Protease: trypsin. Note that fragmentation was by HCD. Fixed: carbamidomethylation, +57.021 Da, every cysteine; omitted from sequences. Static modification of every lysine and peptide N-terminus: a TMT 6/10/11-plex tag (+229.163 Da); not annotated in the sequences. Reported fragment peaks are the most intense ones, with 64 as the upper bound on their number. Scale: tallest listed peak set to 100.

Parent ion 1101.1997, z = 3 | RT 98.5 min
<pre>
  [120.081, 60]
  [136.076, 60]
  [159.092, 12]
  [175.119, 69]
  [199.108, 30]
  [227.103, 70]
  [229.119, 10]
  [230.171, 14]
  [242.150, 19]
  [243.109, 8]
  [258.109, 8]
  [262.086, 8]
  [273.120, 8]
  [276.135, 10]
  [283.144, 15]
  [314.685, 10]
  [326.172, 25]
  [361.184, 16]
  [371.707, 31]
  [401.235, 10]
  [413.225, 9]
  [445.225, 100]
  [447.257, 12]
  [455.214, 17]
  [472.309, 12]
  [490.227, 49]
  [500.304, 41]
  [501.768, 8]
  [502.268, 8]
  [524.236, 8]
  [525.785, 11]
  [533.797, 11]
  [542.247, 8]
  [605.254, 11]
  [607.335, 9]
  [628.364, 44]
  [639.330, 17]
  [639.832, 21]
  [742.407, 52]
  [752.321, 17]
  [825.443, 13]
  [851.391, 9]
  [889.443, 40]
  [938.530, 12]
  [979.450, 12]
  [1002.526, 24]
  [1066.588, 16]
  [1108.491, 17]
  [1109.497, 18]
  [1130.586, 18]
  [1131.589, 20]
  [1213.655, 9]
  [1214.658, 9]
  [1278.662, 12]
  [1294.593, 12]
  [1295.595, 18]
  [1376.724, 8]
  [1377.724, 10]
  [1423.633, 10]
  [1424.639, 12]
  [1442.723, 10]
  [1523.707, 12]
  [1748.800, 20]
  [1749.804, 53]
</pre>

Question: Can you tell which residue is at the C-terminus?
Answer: The residue is arginine (R).

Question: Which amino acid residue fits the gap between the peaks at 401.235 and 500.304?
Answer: Peak-to-peak difference 99.069; matches valine (V), residue mass 99.068.

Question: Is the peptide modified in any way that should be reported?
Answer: Reportable modification: yes; oxidation on M6.

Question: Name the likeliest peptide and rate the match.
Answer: NGVQNM[Oxidation]LQFYIPEVESVEQVFDEADR
Probability: 99%

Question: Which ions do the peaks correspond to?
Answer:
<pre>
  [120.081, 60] imm F
  [136.076, 60] imm Y
  [159.092, 12] ?
  [175.119, 69] y1
  [199.108, 30] int(PE-CO)
  [227.103, 70] int(PE)
  [229.119, 10] int(EV)
  [230.171, 14] cleaved tag
  [242.150, 19] int(LQ)
  [243.109, 8] int(QN)
  [258.109, 8] int(EQ)
  [262.086, 8] int(NM[Oxidation])
  [273.120, 8] y2-NH3
  [276.135, 10] int(QF)
  [283.144, 15] ?
  [314.685, 10] ?
  [326.172, 25] int(PEV)
  [361.184, 16] y3
  [371.707, 31] ?
  [401.235, 10] b2
  [413.225, 9] ?
  [445.225, 100] ?
  [447.257, 12] ?
  [455.214, 17] int(PEVE)
  [472.309, 12] a3
  [490.227, 49] y4
  [500.304, 41] b3
  [501.768, 8] ?
  [502.268, 8] ?
  [524.236, 8] ?
  [525.785, 11] ?
  [533.797, 11] ?
  [542.247, 8] int(PEVES)
  [605.254, 11] y5
  [607.335, 9] ?
  [628.364, 44] b4
  [639.330, 17] ?
  [639.832, 21] ?
  [742.407, 52] b5
  [752.321, 17] y6
  [825.443, 13] b6-CH4SO
  [851.391, 9] y7
  [889.443, 40] b6
  [938.530, 12] b7-CH4SO
  [979.450, 12] y8
  [1002.526, 24] b7
  [1066.588, 16] b8-CH4SO
  [1108.491, 17] y9
  [1109.497, 18] y9 iso1
  [1130.586, 18] b8
  [1131.589, 20] b8 iso1
  [1213.655, 9] b9-CH4SO
  [1214.658, 9] b9-CH4SO iso1
  [1278.662, 12] ?
  [1294.593, 12] y11
  [1295.595, 18] y11 iso1
  [1376.724, 8] b10-CH4SO
  [1377.724, 10] b10-CH4SO iso1
  [1423.633, 10] y12
  [1424.639, 12] y12 iso1
  [1442.723, 10] ?
  [1523.707, 12] ?
  [1748.800, 20] y15
  [1749.804, 53] ?
</pre>